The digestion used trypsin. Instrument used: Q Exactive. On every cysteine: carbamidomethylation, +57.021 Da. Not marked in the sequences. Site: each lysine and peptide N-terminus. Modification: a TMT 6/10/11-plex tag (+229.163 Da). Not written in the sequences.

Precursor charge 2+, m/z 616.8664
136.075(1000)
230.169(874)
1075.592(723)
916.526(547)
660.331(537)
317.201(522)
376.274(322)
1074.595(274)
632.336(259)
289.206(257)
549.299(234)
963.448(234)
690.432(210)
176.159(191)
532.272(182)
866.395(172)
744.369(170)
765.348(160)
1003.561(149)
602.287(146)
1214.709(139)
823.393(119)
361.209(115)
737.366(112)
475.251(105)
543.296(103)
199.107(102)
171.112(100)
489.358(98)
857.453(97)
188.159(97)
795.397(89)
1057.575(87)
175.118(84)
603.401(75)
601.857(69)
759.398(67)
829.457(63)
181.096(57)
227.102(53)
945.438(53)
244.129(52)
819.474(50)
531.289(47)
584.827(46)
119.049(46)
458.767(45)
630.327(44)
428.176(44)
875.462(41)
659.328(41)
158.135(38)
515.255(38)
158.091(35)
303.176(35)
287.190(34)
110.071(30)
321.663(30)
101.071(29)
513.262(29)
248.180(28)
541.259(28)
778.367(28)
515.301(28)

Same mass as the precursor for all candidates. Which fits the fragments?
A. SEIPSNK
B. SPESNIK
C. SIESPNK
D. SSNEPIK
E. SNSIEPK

B (SPESNIK).

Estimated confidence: 0.99
Labelled peaks: 376.274 -> y1 | 489.358 -> y2 | 603.401 -> y3 | 690.432 -> y4 | 819.474 -> y5 | 916.526 -> y6 | 458.767 -> y6²⁺ | 317.201 -> b1 | 543.296 -> b3 | 630.327 -> b4 | 744.369 -> b5 | 857.453 -> b6 | 289.206 -> a1 | 515.301 -> a3 | 829.457 -> a6 | 428.176 -> int. PESN | 541.259 -> int. PESNI | 230.169 -> tag ion